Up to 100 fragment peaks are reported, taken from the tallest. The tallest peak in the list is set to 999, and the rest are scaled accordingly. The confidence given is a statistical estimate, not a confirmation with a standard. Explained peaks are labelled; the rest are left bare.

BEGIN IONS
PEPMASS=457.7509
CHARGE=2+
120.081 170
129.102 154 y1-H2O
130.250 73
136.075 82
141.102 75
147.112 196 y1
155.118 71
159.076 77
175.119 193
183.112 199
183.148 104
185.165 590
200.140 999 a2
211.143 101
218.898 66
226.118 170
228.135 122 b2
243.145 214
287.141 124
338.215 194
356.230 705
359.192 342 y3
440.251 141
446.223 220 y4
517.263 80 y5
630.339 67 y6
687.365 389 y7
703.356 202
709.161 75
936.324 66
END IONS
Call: NIGLASPDK
Certainty: 99%
Calculated monoisotopic mass: 913.4869 Da; Precursor mass error: +0.4 ppm; Cleavages seen: 6 of 8; Protein match: DNA-directed RNA polymerase subunit beta' (rpoC, P37871); Position in protein: 11-19; Protein's organism: Bacillus subtilis; Cleavage: one end was not made by the enzyme; Residues whose order the peaks leave open: N1-I2, P7-D8

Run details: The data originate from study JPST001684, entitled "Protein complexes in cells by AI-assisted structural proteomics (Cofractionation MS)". The sample comes from Bacillus subtilis subsp. subtilis str. 168. The sample: strain: 168. Protease: trypsin. Acquisition was done on Q Exactive.